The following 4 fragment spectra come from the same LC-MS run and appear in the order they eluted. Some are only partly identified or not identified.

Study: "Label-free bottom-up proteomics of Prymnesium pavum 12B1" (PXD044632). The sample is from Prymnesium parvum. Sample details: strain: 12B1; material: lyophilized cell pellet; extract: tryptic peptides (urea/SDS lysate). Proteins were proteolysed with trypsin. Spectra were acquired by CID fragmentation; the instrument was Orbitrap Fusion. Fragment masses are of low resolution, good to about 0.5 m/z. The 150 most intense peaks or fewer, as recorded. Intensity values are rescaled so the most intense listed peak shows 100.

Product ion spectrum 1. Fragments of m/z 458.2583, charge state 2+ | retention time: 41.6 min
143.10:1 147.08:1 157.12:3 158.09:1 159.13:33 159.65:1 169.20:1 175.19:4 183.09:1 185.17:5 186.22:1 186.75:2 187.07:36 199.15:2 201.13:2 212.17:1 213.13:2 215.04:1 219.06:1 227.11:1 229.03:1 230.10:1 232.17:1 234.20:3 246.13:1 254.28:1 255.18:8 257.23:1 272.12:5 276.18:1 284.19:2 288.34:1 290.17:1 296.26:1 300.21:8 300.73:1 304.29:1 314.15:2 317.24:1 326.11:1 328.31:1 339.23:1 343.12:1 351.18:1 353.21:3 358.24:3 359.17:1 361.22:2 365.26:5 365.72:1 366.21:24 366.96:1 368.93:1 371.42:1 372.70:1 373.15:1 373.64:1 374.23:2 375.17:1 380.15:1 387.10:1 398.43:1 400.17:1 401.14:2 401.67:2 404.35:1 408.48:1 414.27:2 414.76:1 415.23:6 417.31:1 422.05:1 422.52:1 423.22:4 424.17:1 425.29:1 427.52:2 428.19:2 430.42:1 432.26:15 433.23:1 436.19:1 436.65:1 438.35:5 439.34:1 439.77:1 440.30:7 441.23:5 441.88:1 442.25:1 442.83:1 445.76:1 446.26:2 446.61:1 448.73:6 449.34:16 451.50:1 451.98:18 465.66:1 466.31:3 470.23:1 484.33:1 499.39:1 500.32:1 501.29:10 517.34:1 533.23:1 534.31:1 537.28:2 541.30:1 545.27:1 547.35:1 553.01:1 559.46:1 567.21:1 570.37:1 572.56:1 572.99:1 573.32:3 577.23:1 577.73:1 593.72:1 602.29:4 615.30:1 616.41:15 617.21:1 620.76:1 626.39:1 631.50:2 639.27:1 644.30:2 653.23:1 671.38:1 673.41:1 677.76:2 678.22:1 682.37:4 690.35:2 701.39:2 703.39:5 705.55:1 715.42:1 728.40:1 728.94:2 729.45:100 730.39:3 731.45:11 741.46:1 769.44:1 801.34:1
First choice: SVLDPAVSK
Assignment confidence: probable, 95%
Could also be: nothing close
Calculated mass: 914.5073 Da
Intensity explained: 48%
Organism: Prymnesium parvum
Precursor neutral mass: 914.502 Da
Assignments: [(159.13, "a2"), (187.07, "b2"), (234.20, "y2"), (272.12, "a3"), (300.21, "b3"), (365.26, "y7²⁺"), (415.23, "b4"), (449.34, "prec-H2O²⁺"), (501.29, "y5"), (616.41, "y6"), (617.21, "y6 iso1"), (682.37, "b7"), (729.45, "y7"), (730.39, "y7 iso1")]

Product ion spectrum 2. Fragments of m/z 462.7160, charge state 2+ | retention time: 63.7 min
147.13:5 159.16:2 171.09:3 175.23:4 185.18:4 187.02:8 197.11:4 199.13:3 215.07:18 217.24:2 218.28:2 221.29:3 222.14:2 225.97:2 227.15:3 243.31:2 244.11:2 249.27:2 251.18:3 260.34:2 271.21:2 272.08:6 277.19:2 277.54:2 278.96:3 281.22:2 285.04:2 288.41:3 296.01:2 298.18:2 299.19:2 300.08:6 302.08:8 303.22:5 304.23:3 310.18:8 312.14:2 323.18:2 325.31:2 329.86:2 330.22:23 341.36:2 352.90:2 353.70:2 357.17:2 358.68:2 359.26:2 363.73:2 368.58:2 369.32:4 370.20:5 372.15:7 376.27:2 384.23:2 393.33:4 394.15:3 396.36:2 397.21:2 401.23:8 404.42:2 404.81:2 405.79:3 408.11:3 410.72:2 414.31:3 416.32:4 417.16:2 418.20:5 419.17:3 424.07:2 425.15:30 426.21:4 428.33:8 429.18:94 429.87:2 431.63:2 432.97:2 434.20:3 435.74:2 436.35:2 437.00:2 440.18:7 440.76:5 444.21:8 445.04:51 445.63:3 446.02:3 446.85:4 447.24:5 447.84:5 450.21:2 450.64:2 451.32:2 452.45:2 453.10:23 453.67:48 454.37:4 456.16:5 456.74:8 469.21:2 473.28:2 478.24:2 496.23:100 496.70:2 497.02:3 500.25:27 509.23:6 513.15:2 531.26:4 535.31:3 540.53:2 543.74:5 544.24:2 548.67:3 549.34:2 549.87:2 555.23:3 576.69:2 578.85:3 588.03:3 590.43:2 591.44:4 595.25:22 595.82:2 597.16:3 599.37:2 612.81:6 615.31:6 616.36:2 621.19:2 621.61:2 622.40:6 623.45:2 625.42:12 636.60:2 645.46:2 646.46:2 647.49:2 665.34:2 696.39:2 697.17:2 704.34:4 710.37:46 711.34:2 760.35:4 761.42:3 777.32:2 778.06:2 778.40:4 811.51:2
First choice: no reliable match
Precursor neutral mass: 923.417 Da

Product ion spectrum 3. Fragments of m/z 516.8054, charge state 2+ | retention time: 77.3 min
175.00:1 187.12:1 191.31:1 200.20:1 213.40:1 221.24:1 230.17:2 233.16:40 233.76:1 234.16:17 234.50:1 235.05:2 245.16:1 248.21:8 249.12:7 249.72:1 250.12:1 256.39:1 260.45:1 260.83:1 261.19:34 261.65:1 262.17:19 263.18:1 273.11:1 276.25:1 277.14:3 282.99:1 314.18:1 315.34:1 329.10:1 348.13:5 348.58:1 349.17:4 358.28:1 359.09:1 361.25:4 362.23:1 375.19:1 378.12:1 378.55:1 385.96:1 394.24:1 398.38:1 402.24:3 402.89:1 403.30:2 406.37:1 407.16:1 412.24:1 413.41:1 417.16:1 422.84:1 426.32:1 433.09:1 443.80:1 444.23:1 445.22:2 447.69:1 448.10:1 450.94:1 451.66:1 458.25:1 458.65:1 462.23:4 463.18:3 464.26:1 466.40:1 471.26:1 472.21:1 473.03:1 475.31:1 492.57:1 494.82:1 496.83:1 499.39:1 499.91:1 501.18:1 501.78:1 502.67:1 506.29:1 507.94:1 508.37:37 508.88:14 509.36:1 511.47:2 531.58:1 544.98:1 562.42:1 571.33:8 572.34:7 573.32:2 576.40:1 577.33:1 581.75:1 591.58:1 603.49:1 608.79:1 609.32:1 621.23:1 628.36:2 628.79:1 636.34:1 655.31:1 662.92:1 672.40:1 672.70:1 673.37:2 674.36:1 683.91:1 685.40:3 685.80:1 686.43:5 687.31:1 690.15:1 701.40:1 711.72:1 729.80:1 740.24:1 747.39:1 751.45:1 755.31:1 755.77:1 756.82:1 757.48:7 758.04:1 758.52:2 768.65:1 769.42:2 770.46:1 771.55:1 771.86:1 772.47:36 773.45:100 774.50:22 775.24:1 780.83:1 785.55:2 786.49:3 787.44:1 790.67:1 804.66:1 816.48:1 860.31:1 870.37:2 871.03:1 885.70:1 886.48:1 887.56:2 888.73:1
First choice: no peptide assigned
Precursor neutral mass: 1031.596 Da

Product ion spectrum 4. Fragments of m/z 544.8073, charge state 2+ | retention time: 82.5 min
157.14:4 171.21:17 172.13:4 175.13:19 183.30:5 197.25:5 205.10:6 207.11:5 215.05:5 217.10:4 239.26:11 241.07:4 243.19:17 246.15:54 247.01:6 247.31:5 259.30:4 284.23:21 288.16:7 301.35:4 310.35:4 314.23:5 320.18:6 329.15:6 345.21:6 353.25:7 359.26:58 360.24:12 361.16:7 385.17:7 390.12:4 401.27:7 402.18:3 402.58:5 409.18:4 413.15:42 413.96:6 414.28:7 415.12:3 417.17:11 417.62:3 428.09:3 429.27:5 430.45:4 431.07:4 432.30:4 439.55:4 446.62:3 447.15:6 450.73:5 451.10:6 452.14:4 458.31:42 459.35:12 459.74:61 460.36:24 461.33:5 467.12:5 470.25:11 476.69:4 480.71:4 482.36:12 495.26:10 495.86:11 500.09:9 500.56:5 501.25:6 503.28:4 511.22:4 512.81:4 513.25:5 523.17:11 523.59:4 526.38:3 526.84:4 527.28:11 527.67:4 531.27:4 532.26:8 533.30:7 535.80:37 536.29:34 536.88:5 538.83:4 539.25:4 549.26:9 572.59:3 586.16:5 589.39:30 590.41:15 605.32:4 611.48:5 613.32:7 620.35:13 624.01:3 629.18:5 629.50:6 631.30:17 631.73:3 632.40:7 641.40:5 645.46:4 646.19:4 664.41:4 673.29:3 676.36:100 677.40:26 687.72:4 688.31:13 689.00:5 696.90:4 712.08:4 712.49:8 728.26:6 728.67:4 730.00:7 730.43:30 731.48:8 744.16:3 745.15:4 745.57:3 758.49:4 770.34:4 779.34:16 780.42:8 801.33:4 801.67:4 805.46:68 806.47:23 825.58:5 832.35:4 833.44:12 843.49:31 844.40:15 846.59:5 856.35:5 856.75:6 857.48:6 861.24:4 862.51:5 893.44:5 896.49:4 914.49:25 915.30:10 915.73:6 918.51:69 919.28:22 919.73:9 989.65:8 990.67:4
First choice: TMQVEVLLR
Assignment confidence: probable, 85%
Could also be: nothing close
Calculated mass: 1087.6060 Da
Intensity explained: 13%
Organism: Prymnesium parvum
Precursor neutral mass: 1087.600 Da
Assignments: [(175.13, "y1"), (205.10, "a2"), (215.05, "b2-H2O"), (288.16, "y2"), (401.27, "y3"), (460.36, "b4"), (461.33, "b4 iso1"), (535.80, "prec-H2O²⁺"), (589.39, "b5"), (590.41, "b5 iso1"), (629.50, "y5"), (688.31, "b6"), (801.33, "b7"), (896.49, "b8-H2O"), (914.49, "b8"), (915.30, "b8 iso1")]